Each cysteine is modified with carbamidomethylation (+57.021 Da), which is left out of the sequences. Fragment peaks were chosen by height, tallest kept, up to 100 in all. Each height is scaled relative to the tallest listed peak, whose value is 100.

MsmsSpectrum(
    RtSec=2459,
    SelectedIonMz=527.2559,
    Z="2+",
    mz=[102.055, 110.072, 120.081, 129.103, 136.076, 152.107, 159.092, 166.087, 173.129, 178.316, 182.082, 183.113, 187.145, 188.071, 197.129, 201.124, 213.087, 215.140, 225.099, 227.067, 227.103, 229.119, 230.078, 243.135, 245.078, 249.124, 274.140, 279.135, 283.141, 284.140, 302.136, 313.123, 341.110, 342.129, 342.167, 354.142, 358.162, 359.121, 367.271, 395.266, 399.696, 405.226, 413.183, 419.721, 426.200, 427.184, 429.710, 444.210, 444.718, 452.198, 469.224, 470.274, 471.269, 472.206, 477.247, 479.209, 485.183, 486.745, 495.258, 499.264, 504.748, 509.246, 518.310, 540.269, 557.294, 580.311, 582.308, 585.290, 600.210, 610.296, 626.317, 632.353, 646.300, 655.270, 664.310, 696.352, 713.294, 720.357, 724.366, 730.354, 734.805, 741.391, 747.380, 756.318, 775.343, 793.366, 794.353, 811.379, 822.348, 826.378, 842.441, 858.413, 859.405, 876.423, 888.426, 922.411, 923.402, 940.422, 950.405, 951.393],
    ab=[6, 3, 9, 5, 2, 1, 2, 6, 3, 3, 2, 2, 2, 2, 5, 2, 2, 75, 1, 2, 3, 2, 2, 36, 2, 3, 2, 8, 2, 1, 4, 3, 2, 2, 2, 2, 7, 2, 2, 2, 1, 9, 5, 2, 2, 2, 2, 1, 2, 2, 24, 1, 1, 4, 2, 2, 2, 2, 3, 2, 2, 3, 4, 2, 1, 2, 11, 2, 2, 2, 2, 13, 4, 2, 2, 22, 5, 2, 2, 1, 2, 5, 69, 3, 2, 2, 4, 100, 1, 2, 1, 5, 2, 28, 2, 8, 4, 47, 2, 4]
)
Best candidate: LEDNIRM(ox)F
Reliability: very strong
Theoretical neutral mass: 1052.4961 Da | Error: +1.1 ppm | Intensity explained: 78% | Backbone bonds with an ion: 7 of 7 | Taxon: Homo sapiens | Precursor neutral mass: 1052.497 Da
Fragment matches:
811.38	y6
215.14	a2
747.38	y6-64
940.42	y7
243.14	b2
876.42	y7-64
469.22	y3
696.35	y5
632.35	y5-64
582.31	y4
120.08	immonium F
405.23	y3-64
922.41	y7-18
358.16	b3
102.06	immonium E
166.09	y1
741.39	b6
794.35	y6-17
518.31	y4-64
472.21	b4
923.40	y7-17
313.12	y2
495.26	precursor-64^2
249.12	y2-64
230.08	int(DN)
499.26	int(DNIR)
793.37	y6-18
444.72	b7^2
888.43	b7
359.12	int(EDN)
283.14	y4-17^2
341.11	int(EDN-18)
245.08	int(ED)
227.07	int(ED-18)
585.29	b5
452.20	y3-17
724.37	b6-17
557.29	a5
444.21	a4

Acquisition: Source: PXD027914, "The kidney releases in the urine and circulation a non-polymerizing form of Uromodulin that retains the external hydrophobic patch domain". This one is from Homo sapiens. Recorded for this sample: method: Orbitrap Fusion Lumos, chymotrypsin digest, EThcD. Digestion: chymotrypsin. Which fragmentation method? HCD.